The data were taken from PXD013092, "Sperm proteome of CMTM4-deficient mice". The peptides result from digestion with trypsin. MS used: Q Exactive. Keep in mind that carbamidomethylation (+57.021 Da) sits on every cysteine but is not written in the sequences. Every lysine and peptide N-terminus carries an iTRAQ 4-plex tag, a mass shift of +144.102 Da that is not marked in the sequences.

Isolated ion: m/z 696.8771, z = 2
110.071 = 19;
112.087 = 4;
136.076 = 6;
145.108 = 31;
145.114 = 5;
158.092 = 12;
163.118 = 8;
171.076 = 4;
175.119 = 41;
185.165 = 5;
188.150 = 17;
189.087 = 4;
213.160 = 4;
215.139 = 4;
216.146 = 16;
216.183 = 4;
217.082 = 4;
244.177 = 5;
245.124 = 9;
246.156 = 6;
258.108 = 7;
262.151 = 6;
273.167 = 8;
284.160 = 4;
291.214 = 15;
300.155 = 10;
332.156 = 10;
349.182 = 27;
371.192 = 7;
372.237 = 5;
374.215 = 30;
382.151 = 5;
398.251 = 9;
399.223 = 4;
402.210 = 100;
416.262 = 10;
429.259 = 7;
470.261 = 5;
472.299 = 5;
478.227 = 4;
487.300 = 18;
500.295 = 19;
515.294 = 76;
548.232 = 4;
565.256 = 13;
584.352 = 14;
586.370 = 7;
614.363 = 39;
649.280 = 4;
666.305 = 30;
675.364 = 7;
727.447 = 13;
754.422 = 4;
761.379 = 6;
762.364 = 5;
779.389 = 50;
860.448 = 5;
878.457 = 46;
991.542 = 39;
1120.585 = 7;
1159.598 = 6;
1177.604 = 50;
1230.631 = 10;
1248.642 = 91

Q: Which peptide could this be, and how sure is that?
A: AGELVLTSESSR
Conf.: 99%

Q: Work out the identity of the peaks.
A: y1+ 175.119, y2+ 262.151, y3+ 349.182, y4+ 478.227, y5+ 565.256, y6+ 666.305, y7+ 779.389, y8+ 878.457, y9+ 991.542, y10+ 1120.585, y11+ 1177.604, b1+ 216.146, b2+ 273.167, b3+ 402.210, b4+ 515.294, b5+ 614.363, b6+ 727.447, y1-NH3+ 158.092, y2-NH3+ 245.124, y3-NH3+ 332.156, y5-NH3+ 548.232, y6-NH3+ 649.280, y7-H2O+ 761.379, y7-NH3+ 762.364, y8-H2O+ 860.448, y11-H2O+ 1159.598, a1+ 188.150, a3+ 374.215, a4+ 487.300, a5+ 586.370, TS-H2O internal 171.076, LV-CO internal 185.165, TS internal 189.087, LV internal 213.160, LT internal 215.139, SE internal 217.082, GEL internal 300.155, GELV internal 399.223, immonium R-NH3 112.087, cleaved tag 145.108